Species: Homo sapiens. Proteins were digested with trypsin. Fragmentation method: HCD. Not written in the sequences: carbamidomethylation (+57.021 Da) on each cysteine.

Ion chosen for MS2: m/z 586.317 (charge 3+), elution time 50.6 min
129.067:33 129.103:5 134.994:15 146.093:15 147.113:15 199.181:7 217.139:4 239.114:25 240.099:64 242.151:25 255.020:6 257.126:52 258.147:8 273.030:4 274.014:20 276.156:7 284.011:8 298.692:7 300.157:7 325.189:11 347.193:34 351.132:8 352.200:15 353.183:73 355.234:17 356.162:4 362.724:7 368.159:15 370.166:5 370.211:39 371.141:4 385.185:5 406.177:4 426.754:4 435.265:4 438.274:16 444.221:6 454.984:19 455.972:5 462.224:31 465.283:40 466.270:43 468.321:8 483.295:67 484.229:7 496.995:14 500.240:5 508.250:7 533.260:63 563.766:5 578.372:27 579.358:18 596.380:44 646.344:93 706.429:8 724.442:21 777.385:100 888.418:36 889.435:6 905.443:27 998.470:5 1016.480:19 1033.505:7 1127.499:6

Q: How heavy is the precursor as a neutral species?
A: In daltons, 1755.929, from (m/z − 1.00728) × 3.

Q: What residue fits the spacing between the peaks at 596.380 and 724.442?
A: The interval measures 128.062 and matches glutamine (Q), residue mass 128.059.

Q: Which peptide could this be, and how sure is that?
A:
  QQLLLQQQMLADAEK (0.99)

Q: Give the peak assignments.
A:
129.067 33 ?
129.103 5 y1-H2O
134.994 15 ?
146.093 15 ?
147.113 15 y1
199.181 7 ?
217.139 4 ?
239.114 25 b2-H2O
240.099 64 b2-NH3
242.151 25 int QL
255.020 6 ?
257.126 52 b2
258.147 8 y2-H2O
273.030 4 ?
274.014 20 ?
276.156 7 y2
284.011 8 ?
298.692 7 ?
300.157 7 int LAD
325.189 11 ?
347.193 34 y3
351.132 8 ?
352.200 15 b3-H2O
353.183 73 b3-NH3
355.234 17 int QLL
356.162 4 ?
362.724 7 ?
368.159 15 ?
370.166 5 ?
370.211 39 b3
371.141 4 ?
385.185 5 int QQQ
406.177 4 ?
426.754 4 ?
435.265 4 ?
438.274 16 ?
444.221 6 y8-H2O(2+)
454.984 19 ?
455.972 5 ?
462.224 31 y4
465.283 40 b4-H2O
466.270 43 b4-NH3
468.321 8 int QLLL
483.295 67 b4
484.229 7 ?
496.995 14 ?
500.240 5 ?
508.250 7 y9-H2O(2+)
533.260 63 y5
563.766 5 ?
578.372 27 b5-H2O
579.358 18 b5-NH3
596.380 44 b5
646.344 93 y6
706.429 8 b6-H2O
724.442 21 b6
777.385 100 y7
888.418 36 y8-NH3
889.435 6 ?
905.443 27 y8
998.470 5 ?
1016.480 19 y9-NH3
1033.505 7 y9
1127.499 6 ?

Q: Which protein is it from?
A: Mastermind-like protein 2 (MAML2, Q8IZL2), residues 769 to 783.

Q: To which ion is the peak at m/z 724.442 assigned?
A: Identity of m/z 724.442: b6 - the first 6 residues (QQLLLQ), charge 1+.

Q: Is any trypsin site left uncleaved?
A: No missed cleavages.